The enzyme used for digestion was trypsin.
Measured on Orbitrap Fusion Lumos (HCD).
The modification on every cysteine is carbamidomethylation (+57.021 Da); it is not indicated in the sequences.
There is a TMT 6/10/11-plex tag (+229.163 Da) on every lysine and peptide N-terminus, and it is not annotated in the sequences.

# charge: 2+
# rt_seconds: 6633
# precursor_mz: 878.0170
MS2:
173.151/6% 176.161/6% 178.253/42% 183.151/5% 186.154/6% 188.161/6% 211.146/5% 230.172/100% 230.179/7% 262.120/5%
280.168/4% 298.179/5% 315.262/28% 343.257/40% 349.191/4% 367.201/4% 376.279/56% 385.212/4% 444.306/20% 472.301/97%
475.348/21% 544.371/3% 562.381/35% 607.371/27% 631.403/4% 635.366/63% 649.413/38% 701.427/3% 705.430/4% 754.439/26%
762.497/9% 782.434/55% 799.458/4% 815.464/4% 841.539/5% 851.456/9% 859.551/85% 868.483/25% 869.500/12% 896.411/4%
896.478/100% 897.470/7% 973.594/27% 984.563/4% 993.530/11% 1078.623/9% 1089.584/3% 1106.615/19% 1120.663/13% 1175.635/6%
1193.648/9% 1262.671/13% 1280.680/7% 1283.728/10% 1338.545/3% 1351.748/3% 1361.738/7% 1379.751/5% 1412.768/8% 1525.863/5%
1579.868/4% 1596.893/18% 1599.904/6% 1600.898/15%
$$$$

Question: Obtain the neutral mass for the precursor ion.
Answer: From (m/z − 1.00728) × 2 we get 1754.019 Da.

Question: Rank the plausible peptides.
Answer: LEYFNPLSSVK (prob. 99%)

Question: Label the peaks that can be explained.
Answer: 183.151 int PL-CO | 211.146 int PL | 230.172 cleaved tag | 262.120 int FN | 280.168 int PLS-H2O | 298.179 int PLS | 315.262 a1+ | 343.257 b1+ | 376.279 y1+ | 385.212 int PLSS | 444.306 a2+ | 472.301 b2+ | 475.348 y2+ | 544.371 y3-H2O+ | 562.381 y3+ | 607.371 a3+ | 631.403 y4-H2O+ | 635.366 b3+ | 649.413 y4+ | 754.439 a4+ | 762.497 y5+ | 782.434 b4+ | 841.539 y6-H2O+ | 859.551 y6+ | 868.483 a5+ | 869.500 precursor-NH3++ | 896.478 b5+ | 973.594 y7+ | 993.530 b6+ | 1078.623 a7+ | 1089.584 b7-NH3+ | 1106.615 b7+ | 1120.663 y8+ | 1175.635 b8-H2O+ | 1193.648 b8+ | 1262.671 b9-H2O+ | 1280.680 b9+ | 1283.728 y9+ | 1351.748 a10+ | 1361.738 b10-H2O+ | 1379.751 b10+ | 1412.768 y10+

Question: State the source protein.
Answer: cysteine synthase (Dhaf_1149, B8G0Z3), residues 37 to 47.

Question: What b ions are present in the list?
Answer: b1, b2, b3, b4, b5, b6, b7, b8, b9 and b10.

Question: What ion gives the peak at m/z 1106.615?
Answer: What appears at m/z 1106.615 is b7+, namely the first 7 residues (LEYFNPL), charge 1+.